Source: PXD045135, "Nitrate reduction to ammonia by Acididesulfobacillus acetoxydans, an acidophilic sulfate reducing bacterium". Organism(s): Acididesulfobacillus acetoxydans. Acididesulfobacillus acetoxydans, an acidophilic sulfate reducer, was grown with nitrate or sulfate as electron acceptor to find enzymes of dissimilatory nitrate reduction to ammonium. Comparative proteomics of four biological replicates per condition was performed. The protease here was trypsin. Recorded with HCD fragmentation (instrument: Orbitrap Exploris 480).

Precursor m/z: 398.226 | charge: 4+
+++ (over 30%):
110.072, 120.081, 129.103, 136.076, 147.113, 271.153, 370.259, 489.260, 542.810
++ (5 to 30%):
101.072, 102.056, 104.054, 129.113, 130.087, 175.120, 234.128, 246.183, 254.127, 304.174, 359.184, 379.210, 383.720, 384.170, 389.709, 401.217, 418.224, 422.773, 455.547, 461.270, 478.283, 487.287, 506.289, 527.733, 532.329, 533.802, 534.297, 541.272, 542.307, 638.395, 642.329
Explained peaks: 147.113 = y1, 246.183 = y2, 422.773 = y7++, 487.287 = y8++, 271.153 = b2, 418.224 = b3, 489.260 = b4, 129.103 = y1-H2O, 130.087 = y1-NH3, 478.283 = y8-H2O++, 542.307 = y9-H2O++, 542.810 = y9-NH3++, 254.127 = b2-NH3, 101.072 = imm(Q), 102.056 = imm(E), 120.081 = imm(F), 129.113 = imm(R)
Rank 1: NRFAQENKDKLVK
Posterior probability: 99%
Other possibilities: none close
Chemical formula: C69H116N22O21 | Explained intensity: 53% | Source protein: 3-hydroxyacyl-CoA dehydrogenase, NAD binding domain protein (DEACI_1576, A0A8S0WYR0) | Protein's organism: Acididesulfobacillus acetoxydans | Observed mass: 1588.875 Da